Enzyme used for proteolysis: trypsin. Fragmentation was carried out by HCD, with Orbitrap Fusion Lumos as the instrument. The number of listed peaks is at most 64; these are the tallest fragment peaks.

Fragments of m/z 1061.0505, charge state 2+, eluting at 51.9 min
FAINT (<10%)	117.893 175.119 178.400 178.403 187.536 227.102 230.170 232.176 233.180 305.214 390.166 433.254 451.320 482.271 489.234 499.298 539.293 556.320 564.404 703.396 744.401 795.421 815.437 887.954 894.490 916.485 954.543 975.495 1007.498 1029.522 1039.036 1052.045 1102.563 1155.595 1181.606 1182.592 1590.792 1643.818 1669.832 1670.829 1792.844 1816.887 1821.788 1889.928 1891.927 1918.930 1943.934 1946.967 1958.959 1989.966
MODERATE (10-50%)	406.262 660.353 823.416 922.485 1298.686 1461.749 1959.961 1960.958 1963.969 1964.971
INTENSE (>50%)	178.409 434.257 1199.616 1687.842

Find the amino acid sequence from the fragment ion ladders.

A precursor at m/z 1061.0505 with charge 2+ means a neutral mass of 2120.086 Da.

y series read C-terminus first; origin at water plus a proton (19.018):
y1 175.119: +156.101 = R
y ion 499.298: +324.179 = an open gap
y ion 556.320: +57.022 = G
y ion 744.401: +188.081 = tentatively G + M, or S + T, order unknown
y ion 815.437: +71.036 = A
y ion 916.485: +101.048 = T
y ion 1102.563: +186.078 = W
y ion 1199.616: +97.053 = P
y ion 1298.686: +99.070 = V
y ion 1461.749: +163.063 = Y
y ion 1590.792: +129.043 = E
y ion 1687.842: +97.050 = P
Last y -> MH+ (whole peptide): 433.25 = E with the terminal +304.21

Start at 1.007 (a proton) and follow the b series from the N-terminus:
b1 434.257: +433.250 = E with the terminal +304.21
b3 660.353: +226.096 = tentatively E + P, order unknown
b4 823.416: +163.063 = Y
b5 922.485: +99.069 = V
b ion 1946.967: +1024.482 = an open gap
From the last b ion up to MH+ less water: 156.12 = R

So far the sequence reads [TMTpro]-EPEYVPWTA<188.081>G<324.179>R, with masses in place of the unread parts.

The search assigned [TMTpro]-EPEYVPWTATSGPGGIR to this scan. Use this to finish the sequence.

TS accounts for the 188.081 gap (calc. 188.080).
PGGI accounts for the 324.179 gap (calc. 324.180).
Total: 2120.086 Da calculated, 2120.086 Da from the precursor.

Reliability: 99%
Assignments:
y1 175.119
internal PE 227.102
cleaved tag 305.214
internal PEY 390.166
a1 406.262
b1 434.257
y5-NH3 482.271
internal PEYV 489.234
y5 499.298
y6-NH3 539.293
y6 556.320
b3 660.353
y8 744.401
a4 795.421
y9 815.437
b4 823.416
a5 894.490
y10 916.485
b5 922.485
precursor-H2O^2+ 1052.045
y11 1102.563
y12-H2O 1181.606
y12-NH3 1182.592
y12 1199.616
y13 1298.686
y14 1461.749
y15 1590.792
y16-H2O 1669.832
y16-NH3 1670.829
y16 1687.842
b16 1946.967